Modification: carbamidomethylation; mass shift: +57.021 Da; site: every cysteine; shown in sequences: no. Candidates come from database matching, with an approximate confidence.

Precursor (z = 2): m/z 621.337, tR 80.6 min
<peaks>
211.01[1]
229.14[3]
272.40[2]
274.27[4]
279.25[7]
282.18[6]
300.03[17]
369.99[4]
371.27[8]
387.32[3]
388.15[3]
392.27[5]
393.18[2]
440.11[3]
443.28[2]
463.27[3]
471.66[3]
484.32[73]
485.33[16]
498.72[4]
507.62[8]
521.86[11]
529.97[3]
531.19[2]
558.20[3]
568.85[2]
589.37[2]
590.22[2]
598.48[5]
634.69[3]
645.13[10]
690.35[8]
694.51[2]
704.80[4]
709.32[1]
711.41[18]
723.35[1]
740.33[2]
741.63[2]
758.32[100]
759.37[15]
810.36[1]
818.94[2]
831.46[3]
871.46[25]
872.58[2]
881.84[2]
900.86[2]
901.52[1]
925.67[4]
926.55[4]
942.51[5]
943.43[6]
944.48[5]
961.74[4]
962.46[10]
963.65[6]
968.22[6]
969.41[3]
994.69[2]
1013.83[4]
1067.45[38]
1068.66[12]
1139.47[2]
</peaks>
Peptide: [+27.9949]-TVAACNLPIVR
Confidence: 0.90
Other contenders: none in contention
Mods: formylation on the N-terminus
Calculated mass: 1240.6598 Da
Intensity explained: 66%
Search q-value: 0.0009
Protein: Protein AMBP (AMBP, P02760)
Location: 283-293
Neutral mass: 1240.659 Da
Ions assigned:
229.14 → b2
274.27 → y2
282.18 → b3-H2O
300.03 → b3
371.27 → b4
387.32 → y3
484.32 → y4
485.33 → y4 M+1
531.19 → b5
645.13 → b6
711.41 → y6
740.33 → b7-H2O
758.32 → b7
759.37 → b7 M+1
871.46 → y7
872.58 → y7 M+1
942.51 → y8
1067.45 → b10

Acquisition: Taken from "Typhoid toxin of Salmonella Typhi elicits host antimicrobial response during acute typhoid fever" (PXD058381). The biological material was derived from Homo sapiens. Sample conditions: material: blood plasma, immunodepleted of 14 abundant proteins. Protein cleavage by trypsin. Acquired on LTQ Orbitrap Elite with CID. The fragment scans are low resolution (about ±0.5 m/z).